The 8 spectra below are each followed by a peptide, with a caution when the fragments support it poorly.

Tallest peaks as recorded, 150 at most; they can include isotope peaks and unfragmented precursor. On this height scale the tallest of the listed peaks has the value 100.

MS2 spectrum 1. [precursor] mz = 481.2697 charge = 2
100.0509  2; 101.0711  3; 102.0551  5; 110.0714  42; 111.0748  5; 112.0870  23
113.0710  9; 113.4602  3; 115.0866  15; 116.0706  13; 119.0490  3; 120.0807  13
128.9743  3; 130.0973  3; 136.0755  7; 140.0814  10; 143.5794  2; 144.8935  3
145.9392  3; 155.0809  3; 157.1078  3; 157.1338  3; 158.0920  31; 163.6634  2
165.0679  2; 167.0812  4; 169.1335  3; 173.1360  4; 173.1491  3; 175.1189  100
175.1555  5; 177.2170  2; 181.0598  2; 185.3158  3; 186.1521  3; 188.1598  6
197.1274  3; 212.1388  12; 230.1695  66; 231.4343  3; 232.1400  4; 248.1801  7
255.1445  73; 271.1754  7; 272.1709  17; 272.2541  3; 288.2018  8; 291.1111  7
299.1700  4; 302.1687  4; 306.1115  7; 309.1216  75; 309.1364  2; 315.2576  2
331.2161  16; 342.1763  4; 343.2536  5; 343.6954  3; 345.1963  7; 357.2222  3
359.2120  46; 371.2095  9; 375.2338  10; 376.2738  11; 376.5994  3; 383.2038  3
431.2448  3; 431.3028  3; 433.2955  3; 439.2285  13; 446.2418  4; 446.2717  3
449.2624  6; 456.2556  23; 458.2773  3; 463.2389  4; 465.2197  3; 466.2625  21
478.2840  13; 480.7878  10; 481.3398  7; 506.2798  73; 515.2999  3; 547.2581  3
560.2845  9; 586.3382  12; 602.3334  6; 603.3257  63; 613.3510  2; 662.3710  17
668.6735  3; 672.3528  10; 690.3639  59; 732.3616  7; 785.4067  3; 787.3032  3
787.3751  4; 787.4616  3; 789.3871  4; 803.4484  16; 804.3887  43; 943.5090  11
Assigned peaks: none made
Proposed sequence: no confident match

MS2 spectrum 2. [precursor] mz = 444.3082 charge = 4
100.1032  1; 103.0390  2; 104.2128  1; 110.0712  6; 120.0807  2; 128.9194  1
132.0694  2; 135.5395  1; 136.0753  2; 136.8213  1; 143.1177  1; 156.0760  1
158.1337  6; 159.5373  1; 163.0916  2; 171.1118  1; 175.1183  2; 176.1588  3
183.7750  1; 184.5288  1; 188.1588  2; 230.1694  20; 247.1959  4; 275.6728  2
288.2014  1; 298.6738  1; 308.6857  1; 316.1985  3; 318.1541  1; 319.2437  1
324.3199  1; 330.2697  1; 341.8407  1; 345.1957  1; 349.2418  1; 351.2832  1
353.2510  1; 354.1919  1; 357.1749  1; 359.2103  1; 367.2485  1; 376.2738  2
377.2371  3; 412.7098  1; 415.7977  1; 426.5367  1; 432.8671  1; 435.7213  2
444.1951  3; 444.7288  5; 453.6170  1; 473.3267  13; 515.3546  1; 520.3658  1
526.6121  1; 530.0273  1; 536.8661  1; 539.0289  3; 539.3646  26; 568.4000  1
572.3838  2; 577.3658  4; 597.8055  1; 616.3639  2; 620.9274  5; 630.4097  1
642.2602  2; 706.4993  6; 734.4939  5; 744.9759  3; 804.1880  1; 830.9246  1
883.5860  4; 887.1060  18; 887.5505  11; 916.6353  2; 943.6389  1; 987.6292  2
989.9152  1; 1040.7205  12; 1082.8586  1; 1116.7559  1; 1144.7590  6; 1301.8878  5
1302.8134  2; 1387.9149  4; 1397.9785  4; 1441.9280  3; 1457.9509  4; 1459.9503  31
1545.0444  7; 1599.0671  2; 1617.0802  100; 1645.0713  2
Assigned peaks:
376.2738: y1
473.3267: y2
415.7977: y3^2+
1040.7205: y5
734.4939: b2
1301.8878: b5
706.4993: a2
120.0807: immonium F
230.1694: intact tag
Proposed sequence: (+229.16)-K(+229.16)FIPK(+229.16)PK(+229.16), 60%

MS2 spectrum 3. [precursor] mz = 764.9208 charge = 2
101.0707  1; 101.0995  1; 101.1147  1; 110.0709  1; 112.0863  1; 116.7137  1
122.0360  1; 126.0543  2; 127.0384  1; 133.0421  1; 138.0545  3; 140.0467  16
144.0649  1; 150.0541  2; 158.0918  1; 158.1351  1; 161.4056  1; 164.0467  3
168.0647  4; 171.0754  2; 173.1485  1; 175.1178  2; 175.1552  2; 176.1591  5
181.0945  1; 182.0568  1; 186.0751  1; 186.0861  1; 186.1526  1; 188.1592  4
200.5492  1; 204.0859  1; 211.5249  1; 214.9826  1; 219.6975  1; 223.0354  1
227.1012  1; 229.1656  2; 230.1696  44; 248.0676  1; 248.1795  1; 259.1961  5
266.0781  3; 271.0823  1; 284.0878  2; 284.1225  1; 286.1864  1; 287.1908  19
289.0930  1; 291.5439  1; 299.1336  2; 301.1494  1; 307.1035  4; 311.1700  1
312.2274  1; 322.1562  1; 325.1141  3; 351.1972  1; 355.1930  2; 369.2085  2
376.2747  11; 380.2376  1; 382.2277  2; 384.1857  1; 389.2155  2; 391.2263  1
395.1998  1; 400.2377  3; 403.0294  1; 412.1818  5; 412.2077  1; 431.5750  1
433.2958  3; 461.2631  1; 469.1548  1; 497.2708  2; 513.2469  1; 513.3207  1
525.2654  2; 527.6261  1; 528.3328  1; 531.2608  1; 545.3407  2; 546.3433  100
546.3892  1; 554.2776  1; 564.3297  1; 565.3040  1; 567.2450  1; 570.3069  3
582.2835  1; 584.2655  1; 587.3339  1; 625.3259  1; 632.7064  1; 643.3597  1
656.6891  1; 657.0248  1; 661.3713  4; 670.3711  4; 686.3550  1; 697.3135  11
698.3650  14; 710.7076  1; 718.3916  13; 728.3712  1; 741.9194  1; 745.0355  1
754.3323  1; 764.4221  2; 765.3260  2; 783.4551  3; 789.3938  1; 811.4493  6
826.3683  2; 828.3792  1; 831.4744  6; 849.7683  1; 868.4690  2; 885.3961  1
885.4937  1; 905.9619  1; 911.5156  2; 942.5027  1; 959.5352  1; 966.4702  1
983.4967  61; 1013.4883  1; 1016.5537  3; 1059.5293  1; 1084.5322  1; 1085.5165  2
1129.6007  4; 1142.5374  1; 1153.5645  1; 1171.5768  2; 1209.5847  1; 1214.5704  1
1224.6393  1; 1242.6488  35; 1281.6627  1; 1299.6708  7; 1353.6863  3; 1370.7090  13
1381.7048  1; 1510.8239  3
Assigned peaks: none made
Proposed sequence: no confident match

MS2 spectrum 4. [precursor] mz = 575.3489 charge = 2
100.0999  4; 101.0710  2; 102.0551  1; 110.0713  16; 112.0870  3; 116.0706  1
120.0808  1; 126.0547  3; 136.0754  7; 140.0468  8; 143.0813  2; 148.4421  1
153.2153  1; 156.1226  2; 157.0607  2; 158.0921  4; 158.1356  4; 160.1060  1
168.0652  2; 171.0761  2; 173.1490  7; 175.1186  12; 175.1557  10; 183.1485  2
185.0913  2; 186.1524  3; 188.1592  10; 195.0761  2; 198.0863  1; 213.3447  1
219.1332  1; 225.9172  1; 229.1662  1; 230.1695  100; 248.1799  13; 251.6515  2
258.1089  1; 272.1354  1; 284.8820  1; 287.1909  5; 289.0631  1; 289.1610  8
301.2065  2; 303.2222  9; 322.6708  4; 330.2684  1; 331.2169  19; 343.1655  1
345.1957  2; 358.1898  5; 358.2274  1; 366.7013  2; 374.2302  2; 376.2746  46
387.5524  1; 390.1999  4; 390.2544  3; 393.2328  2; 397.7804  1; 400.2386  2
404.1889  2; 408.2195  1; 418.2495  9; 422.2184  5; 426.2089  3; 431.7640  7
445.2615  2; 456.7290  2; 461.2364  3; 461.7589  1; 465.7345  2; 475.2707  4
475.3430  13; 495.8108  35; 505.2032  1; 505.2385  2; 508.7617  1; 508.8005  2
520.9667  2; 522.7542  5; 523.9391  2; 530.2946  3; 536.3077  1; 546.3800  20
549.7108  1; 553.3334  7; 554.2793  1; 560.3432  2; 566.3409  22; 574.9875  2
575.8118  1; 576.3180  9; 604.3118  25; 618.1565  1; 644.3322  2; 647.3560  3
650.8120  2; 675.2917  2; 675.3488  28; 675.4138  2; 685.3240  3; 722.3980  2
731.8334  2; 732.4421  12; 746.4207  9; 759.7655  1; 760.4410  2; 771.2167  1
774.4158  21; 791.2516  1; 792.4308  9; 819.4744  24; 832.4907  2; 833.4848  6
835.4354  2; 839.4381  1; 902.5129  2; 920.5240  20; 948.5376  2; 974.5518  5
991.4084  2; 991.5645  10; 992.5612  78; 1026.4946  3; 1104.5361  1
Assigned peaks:
376.2746: y1
475.3430: y2
546.3800: y3
833.4848: y6
475.2707: b3
604.3118: b4
675.3488: b5
774.4158: b6
576.3180: a4
647.3560: a5
746.4207: a6
566.3409: parent-H2O^2+
102.0551: immonium E
230.1695: intact tag
Proposed sequence: (+229.16)-SSAEAVK(+229.16), 50%

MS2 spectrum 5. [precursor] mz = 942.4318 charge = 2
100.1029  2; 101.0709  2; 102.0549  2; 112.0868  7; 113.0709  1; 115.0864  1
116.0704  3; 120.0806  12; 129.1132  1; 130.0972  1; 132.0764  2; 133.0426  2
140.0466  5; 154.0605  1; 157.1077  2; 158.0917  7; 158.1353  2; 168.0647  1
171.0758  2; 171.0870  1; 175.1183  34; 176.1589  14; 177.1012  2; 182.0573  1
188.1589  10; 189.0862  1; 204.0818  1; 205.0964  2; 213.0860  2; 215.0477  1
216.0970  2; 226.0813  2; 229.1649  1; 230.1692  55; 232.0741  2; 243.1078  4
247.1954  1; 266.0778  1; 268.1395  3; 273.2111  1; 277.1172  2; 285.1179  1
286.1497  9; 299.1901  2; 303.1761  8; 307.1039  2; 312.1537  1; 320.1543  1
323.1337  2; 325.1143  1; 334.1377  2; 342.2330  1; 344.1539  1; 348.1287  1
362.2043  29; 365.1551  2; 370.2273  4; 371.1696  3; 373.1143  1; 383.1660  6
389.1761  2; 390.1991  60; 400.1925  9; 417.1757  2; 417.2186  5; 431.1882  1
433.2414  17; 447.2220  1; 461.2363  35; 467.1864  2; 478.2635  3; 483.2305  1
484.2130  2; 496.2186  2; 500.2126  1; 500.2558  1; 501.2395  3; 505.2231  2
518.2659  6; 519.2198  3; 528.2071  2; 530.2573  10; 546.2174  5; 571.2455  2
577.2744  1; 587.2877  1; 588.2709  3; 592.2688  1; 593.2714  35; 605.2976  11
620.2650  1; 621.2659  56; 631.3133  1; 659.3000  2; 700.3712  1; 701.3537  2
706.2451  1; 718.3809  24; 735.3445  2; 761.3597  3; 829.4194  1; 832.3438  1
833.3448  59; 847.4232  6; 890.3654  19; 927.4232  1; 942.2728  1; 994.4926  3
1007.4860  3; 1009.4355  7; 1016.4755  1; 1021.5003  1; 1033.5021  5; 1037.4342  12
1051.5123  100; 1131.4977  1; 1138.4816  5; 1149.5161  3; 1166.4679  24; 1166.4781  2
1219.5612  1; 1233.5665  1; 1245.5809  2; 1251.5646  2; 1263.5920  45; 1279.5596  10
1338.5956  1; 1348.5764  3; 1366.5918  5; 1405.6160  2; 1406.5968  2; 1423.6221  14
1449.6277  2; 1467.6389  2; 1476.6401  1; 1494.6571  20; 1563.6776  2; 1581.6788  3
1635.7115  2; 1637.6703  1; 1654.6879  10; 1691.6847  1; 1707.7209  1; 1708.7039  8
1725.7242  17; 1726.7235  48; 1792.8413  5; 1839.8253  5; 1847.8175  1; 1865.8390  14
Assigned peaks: none made
Proposed sequence: no reliable match

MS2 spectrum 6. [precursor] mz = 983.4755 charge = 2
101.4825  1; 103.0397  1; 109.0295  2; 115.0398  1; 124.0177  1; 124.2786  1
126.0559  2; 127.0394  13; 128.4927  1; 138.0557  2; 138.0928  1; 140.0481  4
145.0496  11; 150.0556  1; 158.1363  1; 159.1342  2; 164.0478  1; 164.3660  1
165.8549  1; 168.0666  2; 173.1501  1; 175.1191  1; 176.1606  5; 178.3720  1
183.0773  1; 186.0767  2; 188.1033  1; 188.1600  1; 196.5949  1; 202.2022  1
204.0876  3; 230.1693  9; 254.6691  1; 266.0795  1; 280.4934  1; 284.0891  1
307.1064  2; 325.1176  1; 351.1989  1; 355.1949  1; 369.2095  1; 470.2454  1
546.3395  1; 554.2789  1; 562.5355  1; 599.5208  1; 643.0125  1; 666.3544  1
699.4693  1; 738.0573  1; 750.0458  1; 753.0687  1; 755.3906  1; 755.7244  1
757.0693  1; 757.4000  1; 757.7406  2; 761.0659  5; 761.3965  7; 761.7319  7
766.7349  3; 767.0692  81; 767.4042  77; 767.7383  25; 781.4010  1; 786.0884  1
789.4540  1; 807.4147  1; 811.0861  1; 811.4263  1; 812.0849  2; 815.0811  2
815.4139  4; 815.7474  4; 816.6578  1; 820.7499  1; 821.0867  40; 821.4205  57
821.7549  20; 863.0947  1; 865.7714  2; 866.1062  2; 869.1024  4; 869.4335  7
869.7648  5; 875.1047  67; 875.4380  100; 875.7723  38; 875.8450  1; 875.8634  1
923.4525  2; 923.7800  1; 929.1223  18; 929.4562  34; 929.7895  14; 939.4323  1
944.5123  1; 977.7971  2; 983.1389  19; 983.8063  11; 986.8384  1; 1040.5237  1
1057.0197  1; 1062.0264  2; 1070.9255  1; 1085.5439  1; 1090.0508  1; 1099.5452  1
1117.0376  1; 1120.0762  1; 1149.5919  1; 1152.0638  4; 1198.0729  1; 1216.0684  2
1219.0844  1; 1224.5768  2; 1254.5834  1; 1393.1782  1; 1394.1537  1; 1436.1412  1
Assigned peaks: none made
Proposed sequence: no peptide assigned

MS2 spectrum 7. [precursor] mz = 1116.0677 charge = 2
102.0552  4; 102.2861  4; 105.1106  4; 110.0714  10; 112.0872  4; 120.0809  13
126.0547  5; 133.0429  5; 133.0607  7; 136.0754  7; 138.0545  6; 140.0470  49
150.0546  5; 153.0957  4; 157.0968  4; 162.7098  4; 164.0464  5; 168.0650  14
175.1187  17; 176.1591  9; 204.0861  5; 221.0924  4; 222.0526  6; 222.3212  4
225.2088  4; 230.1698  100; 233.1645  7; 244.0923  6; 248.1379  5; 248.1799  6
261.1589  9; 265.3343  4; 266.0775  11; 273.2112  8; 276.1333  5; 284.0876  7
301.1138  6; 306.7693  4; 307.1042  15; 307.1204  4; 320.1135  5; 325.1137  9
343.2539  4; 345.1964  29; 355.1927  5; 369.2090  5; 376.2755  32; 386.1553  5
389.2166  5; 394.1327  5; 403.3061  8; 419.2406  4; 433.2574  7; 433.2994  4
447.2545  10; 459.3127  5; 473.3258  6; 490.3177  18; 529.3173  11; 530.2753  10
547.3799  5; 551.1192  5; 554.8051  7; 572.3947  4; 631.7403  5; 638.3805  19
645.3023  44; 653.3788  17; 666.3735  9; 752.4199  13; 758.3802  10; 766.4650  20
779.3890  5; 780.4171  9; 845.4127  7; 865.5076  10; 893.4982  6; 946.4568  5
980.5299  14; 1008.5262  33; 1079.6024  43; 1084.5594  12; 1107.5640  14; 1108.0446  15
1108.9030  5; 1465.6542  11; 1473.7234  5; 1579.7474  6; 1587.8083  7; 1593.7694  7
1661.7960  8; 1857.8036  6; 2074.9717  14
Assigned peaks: none made
Proposed sequence: unassigned

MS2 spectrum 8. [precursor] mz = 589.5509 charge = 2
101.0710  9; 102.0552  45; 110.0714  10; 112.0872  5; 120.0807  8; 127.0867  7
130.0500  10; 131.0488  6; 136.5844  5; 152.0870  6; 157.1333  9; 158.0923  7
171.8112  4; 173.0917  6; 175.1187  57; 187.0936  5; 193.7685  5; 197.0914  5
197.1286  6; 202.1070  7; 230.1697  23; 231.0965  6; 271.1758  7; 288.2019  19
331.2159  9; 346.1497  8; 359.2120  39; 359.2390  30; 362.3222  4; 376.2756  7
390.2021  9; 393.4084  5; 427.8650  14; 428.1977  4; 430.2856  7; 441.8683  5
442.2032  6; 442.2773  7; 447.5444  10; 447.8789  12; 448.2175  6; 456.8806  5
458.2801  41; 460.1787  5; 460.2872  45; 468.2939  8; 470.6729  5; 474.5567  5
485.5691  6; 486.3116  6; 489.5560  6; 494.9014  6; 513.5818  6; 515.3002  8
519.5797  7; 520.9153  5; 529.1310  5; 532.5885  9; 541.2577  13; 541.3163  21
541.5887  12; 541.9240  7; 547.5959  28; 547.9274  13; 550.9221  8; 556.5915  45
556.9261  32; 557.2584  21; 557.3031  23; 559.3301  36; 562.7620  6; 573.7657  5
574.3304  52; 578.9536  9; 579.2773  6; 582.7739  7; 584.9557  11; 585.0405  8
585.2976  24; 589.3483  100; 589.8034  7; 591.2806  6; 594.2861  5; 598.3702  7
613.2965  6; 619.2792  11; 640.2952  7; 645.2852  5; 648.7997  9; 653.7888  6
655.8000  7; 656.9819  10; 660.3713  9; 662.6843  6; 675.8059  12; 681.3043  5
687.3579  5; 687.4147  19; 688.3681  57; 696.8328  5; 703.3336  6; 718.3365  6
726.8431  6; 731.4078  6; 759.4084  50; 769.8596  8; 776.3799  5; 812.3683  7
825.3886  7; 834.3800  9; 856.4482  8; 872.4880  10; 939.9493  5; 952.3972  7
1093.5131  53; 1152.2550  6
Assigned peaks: none made
Proposed sequence: no reliable match

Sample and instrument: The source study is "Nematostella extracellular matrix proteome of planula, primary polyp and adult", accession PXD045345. Sample organism: Nematostella vectensis. The digesting enzyme was trypsin. The mass spectrometer was Q Exactive.